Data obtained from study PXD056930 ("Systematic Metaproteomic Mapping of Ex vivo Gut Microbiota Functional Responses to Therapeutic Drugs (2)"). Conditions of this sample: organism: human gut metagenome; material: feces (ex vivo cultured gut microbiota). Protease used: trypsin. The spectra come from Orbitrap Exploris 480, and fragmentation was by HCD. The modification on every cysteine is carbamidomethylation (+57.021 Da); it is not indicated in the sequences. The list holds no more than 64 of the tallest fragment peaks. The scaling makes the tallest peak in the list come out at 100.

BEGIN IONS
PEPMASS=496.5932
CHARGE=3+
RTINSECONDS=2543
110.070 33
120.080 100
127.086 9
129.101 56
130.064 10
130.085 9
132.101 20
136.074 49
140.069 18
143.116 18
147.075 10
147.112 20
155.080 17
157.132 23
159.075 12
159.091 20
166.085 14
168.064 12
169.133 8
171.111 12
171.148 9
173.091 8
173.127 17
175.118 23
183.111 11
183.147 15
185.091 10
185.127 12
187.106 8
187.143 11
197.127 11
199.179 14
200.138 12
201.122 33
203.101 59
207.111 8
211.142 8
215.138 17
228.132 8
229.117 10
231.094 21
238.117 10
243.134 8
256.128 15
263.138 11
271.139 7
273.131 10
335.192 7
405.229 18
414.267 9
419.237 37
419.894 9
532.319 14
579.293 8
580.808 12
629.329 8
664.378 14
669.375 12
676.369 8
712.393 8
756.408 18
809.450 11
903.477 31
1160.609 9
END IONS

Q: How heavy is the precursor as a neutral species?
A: Neutral mass = 3 × (m/z − 1.00728) = 1486.758 Da.

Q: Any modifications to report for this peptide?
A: Negative.

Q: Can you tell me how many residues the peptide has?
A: It contains 13 residues.

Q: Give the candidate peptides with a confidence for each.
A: TEPGTVFSHLPFR (firm, 99%)

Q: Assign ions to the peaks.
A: y1 = 175.118, y3 = 419.237, y4 = 532.319, y5 = 669.375, y5 2+ = 335.192, y6 = 756.408, y7 = 903.477, y10 = 1160.609, y10 2+ = 580.808, y11 2+ = 629.329, y11 3+ = 419.894, b2 = 231.094, a2 = 203.101, int PGT-H2O = 238.117, int PGT = 256.128, imm. H = 110.070, imm. F = 120.080